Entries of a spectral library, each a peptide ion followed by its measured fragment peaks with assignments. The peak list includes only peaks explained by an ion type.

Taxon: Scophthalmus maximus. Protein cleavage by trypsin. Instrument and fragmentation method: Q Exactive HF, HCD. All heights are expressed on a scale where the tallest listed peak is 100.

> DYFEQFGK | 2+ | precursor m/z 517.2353
120.081 ... 36 immonium F
129.102 ... 7 y1-H2O
136.076 ... 20 immonium Y
147.112 ... 9 y1
204.134 ... 10 y2
251.103 ... 100 a2
279.097 ... 12 b2
351.203 ... 15 y3
405.178 ... 6 int(FEQ)
462.233 ... 7 y4-NH3
479.261 ... 9 y4
590.297 ... 7 y5-H2O
608.303 ... 21 y5
755.372 ... 57 y6
Certainty: 99%

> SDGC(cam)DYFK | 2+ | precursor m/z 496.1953
120.081 ... 11 immonium F
129.102 ... 34 y1-H2O
130.086 ... 22 y1-NH3
136.076 ... 10 immonium Y
147.113 ... 46 y1
175.071 ... 52 a2
203.066 ... 48 b2
242.079 ... 8 b3-H2O
294.181 ... 27 y2
333.087 ... 13 int(DGC(cam))
457.244 ... 14 y3
572.269 ... 20 y4
732.302 ... 16 y5
789.323 ... 100 y6
886.335 ... 9 y7-H2O
904.348 ... 27 y7
Certainty: 99%